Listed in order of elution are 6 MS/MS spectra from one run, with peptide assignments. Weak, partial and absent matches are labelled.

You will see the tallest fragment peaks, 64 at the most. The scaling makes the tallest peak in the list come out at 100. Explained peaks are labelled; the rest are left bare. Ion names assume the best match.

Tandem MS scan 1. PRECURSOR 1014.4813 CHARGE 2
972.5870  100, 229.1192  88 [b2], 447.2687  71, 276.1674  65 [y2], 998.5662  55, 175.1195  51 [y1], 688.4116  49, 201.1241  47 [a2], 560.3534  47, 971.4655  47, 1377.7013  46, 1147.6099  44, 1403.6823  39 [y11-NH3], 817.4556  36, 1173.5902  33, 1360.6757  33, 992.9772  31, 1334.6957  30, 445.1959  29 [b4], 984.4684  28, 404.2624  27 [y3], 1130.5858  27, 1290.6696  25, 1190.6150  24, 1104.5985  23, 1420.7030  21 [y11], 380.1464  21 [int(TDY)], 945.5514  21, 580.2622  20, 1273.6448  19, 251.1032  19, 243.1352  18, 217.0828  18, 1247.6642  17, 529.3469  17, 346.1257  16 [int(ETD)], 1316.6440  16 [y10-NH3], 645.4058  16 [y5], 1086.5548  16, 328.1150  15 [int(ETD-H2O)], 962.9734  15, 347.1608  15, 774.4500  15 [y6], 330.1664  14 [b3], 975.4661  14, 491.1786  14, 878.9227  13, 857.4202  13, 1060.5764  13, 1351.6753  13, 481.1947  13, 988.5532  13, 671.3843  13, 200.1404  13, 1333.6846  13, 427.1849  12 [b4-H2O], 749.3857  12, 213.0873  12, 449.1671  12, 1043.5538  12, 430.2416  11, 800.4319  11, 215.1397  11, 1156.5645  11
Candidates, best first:
1. VETDYSESDK(+100.02)EQLKTR: low, 45%

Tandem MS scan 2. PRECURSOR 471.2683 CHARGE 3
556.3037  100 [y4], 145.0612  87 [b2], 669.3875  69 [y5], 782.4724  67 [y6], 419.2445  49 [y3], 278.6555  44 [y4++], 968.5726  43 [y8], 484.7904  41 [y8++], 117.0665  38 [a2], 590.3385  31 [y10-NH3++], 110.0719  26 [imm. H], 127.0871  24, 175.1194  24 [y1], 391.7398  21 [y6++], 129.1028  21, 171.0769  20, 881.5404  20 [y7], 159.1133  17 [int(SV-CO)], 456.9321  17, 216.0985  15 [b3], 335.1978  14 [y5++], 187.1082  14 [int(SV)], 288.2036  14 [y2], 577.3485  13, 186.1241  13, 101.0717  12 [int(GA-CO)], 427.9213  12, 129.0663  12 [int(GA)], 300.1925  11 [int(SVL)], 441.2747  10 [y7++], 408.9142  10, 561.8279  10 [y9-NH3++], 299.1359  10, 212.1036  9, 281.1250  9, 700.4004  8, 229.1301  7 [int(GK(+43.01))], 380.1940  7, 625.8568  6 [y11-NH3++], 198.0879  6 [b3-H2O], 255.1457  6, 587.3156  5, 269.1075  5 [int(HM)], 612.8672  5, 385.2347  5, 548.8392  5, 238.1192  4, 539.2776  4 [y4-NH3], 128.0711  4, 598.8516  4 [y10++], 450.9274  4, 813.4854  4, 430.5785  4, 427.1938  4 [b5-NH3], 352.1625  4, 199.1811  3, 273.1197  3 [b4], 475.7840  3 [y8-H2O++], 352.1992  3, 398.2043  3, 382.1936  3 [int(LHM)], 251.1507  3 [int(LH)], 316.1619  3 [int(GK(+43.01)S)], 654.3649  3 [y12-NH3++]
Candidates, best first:
1. SGAGK(+43.01)SVLLHMLR: high, 90%
Modified residues: carbamylation on K5
Monoisotopic mass: 1410.7766 Da
Precursor mass error: +4.6 ppm
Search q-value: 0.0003

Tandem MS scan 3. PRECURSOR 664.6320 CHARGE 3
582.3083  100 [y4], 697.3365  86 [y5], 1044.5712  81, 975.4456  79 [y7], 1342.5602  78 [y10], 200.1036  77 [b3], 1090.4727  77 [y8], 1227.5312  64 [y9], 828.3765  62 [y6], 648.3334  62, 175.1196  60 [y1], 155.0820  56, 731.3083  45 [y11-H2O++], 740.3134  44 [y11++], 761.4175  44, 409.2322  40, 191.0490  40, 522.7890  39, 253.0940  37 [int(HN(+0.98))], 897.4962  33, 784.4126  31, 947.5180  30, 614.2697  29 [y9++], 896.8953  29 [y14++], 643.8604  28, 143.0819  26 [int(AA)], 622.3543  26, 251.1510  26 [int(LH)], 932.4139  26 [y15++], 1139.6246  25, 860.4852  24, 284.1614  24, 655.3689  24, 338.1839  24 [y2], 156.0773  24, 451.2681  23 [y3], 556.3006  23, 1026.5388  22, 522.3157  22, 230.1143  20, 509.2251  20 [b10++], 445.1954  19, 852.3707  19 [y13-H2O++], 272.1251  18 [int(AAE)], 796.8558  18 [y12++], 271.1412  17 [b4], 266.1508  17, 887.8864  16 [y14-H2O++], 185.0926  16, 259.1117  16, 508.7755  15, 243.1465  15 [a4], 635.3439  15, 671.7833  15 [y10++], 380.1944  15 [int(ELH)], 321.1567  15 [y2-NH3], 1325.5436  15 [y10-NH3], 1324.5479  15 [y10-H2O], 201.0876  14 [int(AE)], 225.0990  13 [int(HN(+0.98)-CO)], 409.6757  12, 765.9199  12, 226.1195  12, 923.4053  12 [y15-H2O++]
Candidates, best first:
1. GAAAELHN(+0.98)HDFMDMIYR: very high, 99%
Modified residues: deamidation on N8
Monoisotopic mass: 1990.8666 Da
Precursor mass error: +3.8 ppm
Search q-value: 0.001

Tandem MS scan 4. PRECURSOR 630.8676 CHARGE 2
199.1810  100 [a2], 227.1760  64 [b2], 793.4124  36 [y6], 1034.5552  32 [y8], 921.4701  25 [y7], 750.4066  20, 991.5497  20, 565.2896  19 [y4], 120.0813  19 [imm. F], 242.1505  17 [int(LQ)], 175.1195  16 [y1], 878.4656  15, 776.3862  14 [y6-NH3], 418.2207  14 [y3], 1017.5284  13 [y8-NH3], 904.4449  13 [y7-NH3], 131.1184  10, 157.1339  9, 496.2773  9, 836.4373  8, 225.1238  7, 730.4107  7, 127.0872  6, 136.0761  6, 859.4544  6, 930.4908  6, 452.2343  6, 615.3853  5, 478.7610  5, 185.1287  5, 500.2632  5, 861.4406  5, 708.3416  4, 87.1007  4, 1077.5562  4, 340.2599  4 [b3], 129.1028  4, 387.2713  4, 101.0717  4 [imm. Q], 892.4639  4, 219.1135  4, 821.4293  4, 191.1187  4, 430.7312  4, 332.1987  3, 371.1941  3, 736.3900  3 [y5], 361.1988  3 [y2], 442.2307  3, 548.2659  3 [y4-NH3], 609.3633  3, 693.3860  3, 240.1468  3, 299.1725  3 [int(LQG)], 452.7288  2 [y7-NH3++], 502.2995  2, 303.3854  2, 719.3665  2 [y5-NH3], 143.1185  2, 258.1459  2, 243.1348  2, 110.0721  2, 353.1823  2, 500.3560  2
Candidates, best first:
1. LILQGK(+43.01)FGWR: high, 90%
Modified residues: carbamylation on K6
Monoisotopic mass: 1259.7139 Da
Precursor mass error: +5.4 ppm
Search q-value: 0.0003

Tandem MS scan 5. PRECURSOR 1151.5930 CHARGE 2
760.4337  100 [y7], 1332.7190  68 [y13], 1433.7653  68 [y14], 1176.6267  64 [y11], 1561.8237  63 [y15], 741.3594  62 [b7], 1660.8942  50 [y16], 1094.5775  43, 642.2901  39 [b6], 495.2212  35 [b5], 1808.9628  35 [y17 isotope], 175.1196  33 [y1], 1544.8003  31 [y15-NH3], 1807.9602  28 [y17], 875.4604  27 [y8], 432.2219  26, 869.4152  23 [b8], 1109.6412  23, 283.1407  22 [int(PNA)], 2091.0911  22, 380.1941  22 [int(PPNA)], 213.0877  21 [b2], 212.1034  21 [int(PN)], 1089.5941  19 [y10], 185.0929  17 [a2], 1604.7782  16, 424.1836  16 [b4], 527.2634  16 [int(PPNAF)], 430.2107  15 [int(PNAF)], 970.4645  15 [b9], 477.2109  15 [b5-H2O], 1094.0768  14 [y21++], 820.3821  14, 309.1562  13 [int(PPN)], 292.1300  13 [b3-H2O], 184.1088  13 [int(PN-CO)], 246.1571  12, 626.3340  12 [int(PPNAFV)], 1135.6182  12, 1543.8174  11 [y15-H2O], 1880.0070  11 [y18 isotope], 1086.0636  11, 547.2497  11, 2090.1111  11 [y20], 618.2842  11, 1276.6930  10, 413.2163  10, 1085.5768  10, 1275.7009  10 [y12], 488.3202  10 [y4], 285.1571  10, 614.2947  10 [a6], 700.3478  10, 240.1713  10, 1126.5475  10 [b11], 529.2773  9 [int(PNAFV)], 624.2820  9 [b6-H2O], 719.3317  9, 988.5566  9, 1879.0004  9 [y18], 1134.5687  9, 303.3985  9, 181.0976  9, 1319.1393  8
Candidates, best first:
1. N(+0.98)PPNAFVQTGVSTIDGTNTLVR: low, 55%
2. NPPN(+0.98)AFVQTGVSTIDGTNTLVR: low, 45%

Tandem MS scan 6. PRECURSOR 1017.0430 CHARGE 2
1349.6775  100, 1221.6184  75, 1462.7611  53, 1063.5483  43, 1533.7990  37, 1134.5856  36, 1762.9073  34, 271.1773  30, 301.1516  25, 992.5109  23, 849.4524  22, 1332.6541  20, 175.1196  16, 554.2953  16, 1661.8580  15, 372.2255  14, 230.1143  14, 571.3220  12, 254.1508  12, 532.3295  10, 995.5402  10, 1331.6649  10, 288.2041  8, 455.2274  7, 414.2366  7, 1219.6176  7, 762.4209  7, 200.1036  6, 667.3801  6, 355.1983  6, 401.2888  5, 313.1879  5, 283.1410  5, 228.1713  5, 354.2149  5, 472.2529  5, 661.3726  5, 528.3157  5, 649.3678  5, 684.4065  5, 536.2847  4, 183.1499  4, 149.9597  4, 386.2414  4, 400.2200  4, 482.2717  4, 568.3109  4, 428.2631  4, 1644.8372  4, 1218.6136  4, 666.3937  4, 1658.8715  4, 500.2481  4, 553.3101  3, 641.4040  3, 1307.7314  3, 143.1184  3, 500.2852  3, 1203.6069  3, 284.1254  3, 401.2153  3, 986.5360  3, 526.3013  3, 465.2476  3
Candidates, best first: not identified

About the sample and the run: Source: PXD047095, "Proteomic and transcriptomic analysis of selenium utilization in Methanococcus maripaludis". organism=Methanococcus maripaludis. Experimental condition: strain: JJ (DSM 2067); genome: CP026606; material: cells; medium: McSe medium. The enzyme used for digestion was trypsin. These are HCD spectra acquired on Q Exactive.